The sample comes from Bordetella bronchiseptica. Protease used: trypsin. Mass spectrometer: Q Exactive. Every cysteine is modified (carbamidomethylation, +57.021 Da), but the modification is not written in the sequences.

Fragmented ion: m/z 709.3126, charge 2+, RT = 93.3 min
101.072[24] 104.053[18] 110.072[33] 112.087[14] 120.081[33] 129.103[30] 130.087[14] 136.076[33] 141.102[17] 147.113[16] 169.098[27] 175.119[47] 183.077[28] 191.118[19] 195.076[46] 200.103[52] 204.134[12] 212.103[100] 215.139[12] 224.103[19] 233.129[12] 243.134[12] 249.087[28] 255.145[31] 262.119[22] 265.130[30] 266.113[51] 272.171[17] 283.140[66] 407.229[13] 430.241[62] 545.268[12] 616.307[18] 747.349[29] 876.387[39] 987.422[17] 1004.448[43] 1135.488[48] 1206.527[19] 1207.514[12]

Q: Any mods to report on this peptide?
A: No, none to report.

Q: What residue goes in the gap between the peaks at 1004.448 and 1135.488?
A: The two peaks differ by 131.040; this matches methionine (M), residue mass 131.040.

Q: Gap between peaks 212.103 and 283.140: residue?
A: Delta = 71.037; match: alanine (A) (residue mass 71.037).

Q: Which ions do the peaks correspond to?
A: 175.12 y1 +R, 272.17 y2 +P, 430.24 y4 +SA, 545.27 y5 +D, 616.31 y6 +A, 747.35 y7 +M, 876.39 y8 +E, 1004.45 y9 +Q, 1135.49 y10 +M, 1206.53 y11 +A, 212.10 b2 +NP, 283.14 b3 +A, 987.42 y9-NH3, 195.08 b2-NH3, 265.13 b3-H2O, 266.11 b3-NH3, 255.15 a3, 141.10 int. PA-CO, 169.10 int. PA, 101.07 imm Q, 104.05 imm M, 112.09 imm R-NH3

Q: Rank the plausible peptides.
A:
  NPAMQEMADSAPR (prob. 99%)

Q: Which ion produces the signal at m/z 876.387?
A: At m/z 876.387 the ion is y8, which denotes the last 8 residues (EMADSAPR), charge 1+.

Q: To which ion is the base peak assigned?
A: m/z 212.103 corresponds to b2, i.e. the first 2 residues (NP), charge 1+.

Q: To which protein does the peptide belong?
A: Histidine--tRNA ligase (hisS, Q7WHN1), residues 215 to 227.

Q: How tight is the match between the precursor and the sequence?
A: The theoretical m/z is 709.3136, which gives an error of -1.4 ppm.